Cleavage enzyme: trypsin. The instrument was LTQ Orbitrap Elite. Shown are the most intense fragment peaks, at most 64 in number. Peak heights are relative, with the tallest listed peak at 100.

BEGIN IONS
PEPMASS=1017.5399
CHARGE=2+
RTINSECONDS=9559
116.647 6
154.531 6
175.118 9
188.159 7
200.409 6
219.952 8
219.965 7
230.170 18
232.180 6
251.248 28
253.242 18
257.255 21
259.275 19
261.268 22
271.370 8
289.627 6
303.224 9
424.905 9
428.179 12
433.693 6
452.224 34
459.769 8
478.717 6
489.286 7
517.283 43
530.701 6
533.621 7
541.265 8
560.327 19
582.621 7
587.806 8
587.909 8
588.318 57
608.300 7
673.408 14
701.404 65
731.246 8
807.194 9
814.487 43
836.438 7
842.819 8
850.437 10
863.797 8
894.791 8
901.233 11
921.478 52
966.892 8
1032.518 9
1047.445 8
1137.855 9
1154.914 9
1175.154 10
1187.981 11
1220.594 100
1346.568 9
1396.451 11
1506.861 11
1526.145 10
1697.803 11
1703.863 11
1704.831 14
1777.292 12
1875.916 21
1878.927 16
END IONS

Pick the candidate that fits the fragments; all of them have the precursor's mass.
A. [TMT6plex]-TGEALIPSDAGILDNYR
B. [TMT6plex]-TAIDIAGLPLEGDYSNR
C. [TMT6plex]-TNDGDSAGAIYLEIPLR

Which one? A, [TMT6plex]-TGEALIPSDAGILDNYR. Per candidate, the matched b and y ions number 10 for A, 4 for B and 2 for C.

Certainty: confident
Peak identities: y1 175.118; whole tag 230.170; a1 303.224; int PSDAG 428.179; y3 452.224; a3 489.286; b3 517.283; int PSDAGI 541.265; a4 560.327; b4 588.318; a5 673.408; b5 701.404; b6 814.487; y7 850.437; y8 921.478; y11 1220.594; y16 1703.863